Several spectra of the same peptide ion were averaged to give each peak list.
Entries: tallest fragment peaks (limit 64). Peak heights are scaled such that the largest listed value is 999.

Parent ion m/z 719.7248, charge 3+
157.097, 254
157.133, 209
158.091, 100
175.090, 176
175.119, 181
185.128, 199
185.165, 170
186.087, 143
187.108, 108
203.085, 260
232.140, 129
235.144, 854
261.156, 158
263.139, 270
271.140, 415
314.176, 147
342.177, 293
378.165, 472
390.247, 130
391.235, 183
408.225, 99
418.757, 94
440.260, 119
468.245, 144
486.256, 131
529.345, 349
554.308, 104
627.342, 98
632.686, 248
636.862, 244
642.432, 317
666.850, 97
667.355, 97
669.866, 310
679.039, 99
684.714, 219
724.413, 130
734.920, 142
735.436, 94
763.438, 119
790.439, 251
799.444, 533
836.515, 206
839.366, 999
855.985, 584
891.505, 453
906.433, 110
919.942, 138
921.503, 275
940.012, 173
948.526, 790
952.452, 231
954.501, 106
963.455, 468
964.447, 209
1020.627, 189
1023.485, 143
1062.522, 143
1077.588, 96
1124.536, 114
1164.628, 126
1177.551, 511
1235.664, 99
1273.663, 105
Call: GVNAIELM[+57.0215]HDAIGHILQLR (85%) or GVNAIE[+57.0215]LMHDAIGHILQLR (10%)
These differ only in where the modification sits.
Modified residues: carbamidomethylation on M8; Calculated monoisotopic mass: 2156.1524 Da; Cleavages seen: 10 of 18; Protein: Acetylornithine deacetylase (argE, P23908); Location: 202-220; Taxon: Escherichia coli
Assigned peaks for the first candidate: y1 at 175.119, y4 at 529.345, y5 at 642.432, y6++ at 390.247, y7 at 836.515, y7++ at 418.757, y9 at 1020.627, y11++ at 636.862, b2 at 157.097, b3 at 271.140, b4 at 342.177, y1-NH3 at 158.091

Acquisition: Organism of origin: Escherichia coli. Fragmentation mode: HCD.